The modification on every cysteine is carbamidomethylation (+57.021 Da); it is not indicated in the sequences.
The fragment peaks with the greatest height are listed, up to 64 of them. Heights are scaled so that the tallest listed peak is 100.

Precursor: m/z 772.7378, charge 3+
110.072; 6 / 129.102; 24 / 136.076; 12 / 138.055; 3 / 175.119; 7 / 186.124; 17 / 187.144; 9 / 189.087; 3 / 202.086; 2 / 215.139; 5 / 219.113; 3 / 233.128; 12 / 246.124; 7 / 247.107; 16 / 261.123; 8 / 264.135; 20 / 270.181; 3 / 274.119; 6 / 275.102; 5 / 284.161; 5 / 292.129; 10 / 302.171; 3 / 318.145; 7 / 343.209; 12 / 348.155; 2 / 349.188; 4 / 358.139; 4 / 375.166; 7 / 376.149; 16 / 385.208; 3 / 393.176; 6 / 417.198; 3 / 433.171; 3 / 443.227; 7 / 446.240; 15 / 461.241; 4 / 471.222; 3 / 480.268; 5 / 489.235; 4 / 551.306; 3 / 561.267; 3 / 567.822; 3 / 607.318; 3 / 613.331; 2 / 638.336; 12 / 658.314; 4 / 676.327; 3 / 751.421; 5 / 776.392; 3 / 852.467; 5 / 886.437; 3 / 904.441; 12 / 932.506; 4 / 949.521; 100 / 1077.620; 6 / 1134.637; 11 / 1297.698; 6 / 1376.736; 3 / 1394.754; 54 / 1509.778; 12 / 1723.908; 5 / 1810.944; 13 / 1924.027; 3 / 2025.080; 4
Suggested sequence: QYTLSTIDPYGKPTLSAHPAR, 50%; else QYTLSTIDPYGKPTISAHPAR, 50%
Precursor neutral mass: 2315.192 Da
Peaks accounted for (first sequence): y9 949.521 | y13 1394.754 | a2 264.135 | internal GK 186.124 | b3-NH3 376.149 | internal PYGK 446.240 | y17 1810.944 | b8-H2O 904.441 | y14 1509.778 | Y immonium 136.076 | y6 638.336 | y3 343.209 | internal PY-CO 233.128 | y11 1134.637 | b2 292.129 | internal TL-CO 187.144 | internal PY 261.123 | b3-H2O 375.166 | y1 175.119 | internal PYG 318.145 | y12 1297.698 | y10 1077.620 | b2-H2O 274.119 | H immonium 110.072 | b3 393.176 | y8 852.467 | internal TLS-H2O 284.161 | y4 480.268 | y16 1723.908 | b2-NH3 275.102 | y7 751.421 | internal TL 215.139 | y19 2025.080 | internal YGK 349.188 | b4-NH3 489.235 | internal STID 417.198 | internal ST 189.087 | y5 551.306 | y18 1924.027 | internal DPYG 433.171 | internal PTLSAH 607.318 | b6-H2O 676.327 | y11^2 567.822 | y13-H2O 1376.736 | internal TLS 302.171

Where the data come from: The study covers Spodoptera frugiperda and Trichoplusia ni. The peptides result from digestion with trypsin. Peaks come from MaxQuant's processed lists, in which most multiply charged fragments are given as 1+.